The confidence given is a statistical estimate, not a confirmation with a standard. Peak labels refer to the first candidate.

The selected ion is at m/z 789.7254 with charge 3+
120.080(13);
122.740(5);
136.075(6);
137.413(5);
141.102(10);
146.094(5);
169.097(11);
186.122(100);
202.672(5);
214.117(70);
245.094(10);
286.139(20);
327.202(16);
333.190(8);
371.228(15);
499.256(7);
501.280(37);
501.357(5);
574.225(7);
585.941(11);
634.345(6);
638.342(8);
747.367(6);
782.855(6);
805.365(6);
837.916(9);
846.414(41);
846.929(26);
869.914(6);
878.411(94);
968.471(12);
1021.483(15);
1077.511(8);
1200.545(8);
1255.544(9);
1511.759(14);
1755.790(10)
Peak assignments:
333.19,y2+
501.28,y4+
638.34,y5+
968.47,y8+
1511.76,y14+
1755.79,y16+
878.41,y16++
1077.51,y20++
214.12,b2+
327.20,b3+
499.26,b5+
747.37,y14-H2O++
846.41,y16-CH4SO++
869.91,y16-NH3++
186.12,a2+
141.10,internal-PA-CO
169.10,internal-PA
245.09,internal-PM(ox)
286.14,internal-IGD
574.23,internal-PM(ox)SGGQ
First choice: NVIGDIPM(ox)SGGQTLAQMHPAWK
Confidence: probable, 85%
Molecular formula: C103H163N29O31S2; Calculated mass: 2366.1511 Da; Backbone bonds with an ion: 9 of 21; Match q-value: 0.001

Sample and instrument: The proteins underwent trypsin digestion. Spectra were acquired by HCD fragmentation; the instrument was Orbitrap Exploris 480.